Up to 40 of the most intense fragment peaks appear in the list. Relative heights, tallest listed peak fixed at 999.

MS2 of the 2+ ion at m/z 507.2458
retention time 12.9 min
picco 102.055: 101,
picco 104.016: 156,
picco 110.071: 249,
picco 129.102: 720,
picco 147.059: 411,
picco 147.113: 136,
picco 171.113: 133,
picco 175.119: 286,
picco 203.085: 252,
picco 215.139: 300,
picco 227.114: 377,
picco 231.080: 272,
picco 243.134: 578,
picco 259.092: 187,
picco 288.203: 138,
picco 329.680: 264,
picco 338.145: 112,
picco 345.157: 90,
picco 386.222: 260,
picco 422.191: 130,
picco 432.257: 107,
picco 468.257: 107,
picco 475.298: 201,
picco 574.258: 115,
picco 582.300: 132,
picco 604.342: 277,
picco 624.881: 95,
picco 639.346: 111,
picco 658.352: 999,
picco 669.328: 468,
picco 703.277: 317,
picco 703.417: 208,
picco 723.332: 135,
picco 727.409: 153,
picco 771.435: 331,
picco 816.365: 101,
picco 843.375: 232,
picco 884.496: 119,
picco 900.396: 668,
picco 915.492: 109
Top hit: LGC(pam)SNLQHA
Est. probability: 45%
Could also be: LGC(pam)SNIQHA - 45%
Interpreted peaks (top candidate):
110.071  imm. H
171.113  b2
227.114  y2
338.145  y3-NH3
345.157  b3
422.191  y7²⁺
468.257  y4
582.300  y5
669.328  y6
843.375  y7
900.396  y8

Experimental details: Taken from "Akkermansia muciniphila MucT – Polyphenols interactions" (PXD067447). Biological source: Akkermansia muciniphila ATCC BAA-835. Sample conditions: strain: MucT (ATCC BAA-835); material: cells; medium: basal medium; treatment: vehicle control; time: 12 h. The proteins were cleaved with trypsin. Mass spectrometer Orbitrap Exploris 480, fragmentation HCD.